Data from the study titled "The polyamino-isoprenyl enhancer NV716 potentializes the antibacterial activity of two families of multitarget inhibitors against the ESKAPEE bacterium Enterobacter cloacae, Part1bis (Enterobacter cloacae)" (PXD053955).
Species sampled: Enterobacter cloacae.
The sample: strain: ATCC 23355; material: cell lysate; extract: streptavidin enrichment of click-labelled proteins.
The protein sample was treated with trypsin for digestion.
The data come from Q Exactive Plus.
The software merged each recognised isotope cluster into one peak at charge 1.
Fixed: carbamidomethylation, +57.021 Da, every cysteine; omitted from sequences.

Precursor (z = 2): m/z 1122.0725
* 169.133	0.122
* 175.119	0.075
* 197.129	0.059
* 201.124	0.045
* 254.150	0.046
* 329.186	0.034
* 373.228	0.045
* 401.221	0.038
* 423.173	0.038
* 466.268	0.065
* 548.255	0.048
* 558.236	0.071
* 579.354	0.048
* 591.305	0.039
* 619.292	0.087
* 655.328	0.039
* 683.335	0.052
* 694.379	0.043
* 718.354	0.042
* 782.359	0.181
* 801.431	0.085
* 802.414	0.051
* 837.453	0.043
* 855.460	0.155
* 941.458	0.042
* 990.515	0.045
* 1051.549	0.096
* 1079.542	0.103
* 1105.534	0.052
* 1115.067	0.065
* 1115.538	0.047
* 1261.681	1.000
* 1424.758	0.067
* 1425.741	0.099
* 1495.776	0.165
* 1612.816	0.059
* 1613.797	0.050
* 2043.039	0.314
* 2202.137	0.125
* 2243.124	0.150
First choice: SLPVGFM[+15.9949]AYPISQAADITAFK - fairly high
Chemical formula: C104H159N23O30S
Calculated mass: 2242.1344 Da
Mass error: -1.8 ppm
Share of listed intensity explained: 60%
Cleavages seen: 9 of 20
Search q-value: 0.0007
Measured neutral mass: 2242.130 Da
Assignments:
* 169.133	0.122 int(PV-28)
* 175.119	0.075 none
* 197.129	0.059 int(PV)
* 201.124	0.045 b2
* 254.150	0.046 int(PVG)
* 329.186	0.034 int(ISQ)
* 373.228	0.045 none
* 401.221	0.038 int(PVGF)
* 423.173	0.038 int(GFM[+15.9949]A)
* 466.268	0.065 y4
* 548.255	0.048 int(PVGFM[+15.9949])
* 558.236	0.071 none
* 579.354	0.048 y5
* 591.305	0.039 none
* 619.292	0.087 int(PVGFM[+15.9949]A)
* 655.328	0.039 none
* 683.335	0.052 none
* 694.379	0.043 y6
* 718.354	0.042 none
* 782.359	0.181 none
* 801.431	0.085 none
* 802.414	0.051 none
* 837.453	0.043 none
* 855.460	0.155 none
* 941.458	0.042 none
* 990.515	0.045 none
* 1051.549	0.096 y10
* 1079.542	0.103 b10
* 1105.534	0.052 none
* 1115.067	0.065 none
* 1115.538	0.047 none
* 1261.681	1.000 y12
* 1424.758	0.067 y13
* 1425.741	0.099 none
* 1495.776	0.165 y14
* 1612.816	0.059 none
* 1613.797	0.050 none
* 2043.039	0.314 y19
* 2202.137	0.125 none
* 2243.124	0.150 none